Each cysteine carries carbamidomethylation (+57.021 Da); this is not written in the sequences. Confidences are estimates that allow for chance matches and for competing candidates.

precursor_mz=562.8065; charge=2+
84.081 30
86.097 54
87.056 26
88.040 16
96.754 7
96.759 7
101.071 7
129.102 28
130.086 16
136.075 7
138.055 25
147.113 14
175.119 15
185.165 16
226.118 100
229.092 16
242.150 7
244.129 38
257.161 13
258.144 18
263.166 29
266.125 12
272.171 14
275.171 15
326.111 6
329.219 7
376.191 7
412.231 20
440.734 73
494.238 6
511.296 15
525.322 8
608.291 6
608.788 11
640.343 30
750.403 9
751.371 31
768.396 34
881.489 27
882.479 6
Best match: GSVIQEVHQK (0.99)
Mods: none
Monoisotopic mass: 1123.5986 Da
Precursor mass error: -0.1 ppm
Matched intensity: 63%
From protein: Alpha-mannosidase (TRIADDRAFT_63890, B3RW05)
Measured neutral mass: 1123.598 Da
Fragment matches: [(84.081, "imm(K-NH3)"), (86.097, "imm(L/I)"), (101.071, "imm(Q)"), (129.102, "y(1)-H2O"), (130.086, "y(1)-NH3"), (147.113, "y(1)"), (226.118, "b(3)-H2O"), (242.150, "int. IQ"), (244.129, "b(3)"), (257.161, "y(2)-H2O"), (258.144, "y(2)-NH3"), (266.125, "int. HQ"), (275.171, "y(2)"), (376.191, "y(6)-NH3++"), (412.231, "y(3)"), (494.238, "int. QEVH"), (511.296, "y(4)"), (640.343, "y(5)"), (751.371, "y(6)-NH3"), (768.396, "y(6)"), (881.489, "y(7)")]

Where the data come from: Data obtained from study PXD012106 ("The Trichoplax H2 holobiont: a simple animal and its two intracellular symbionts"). Taxon: Trichoplax sp. H2. Sample conditions: material: whole animals. Proteolysis: trypsin. The fragmentation method was HCD, and the measurements were made on Q Exactive.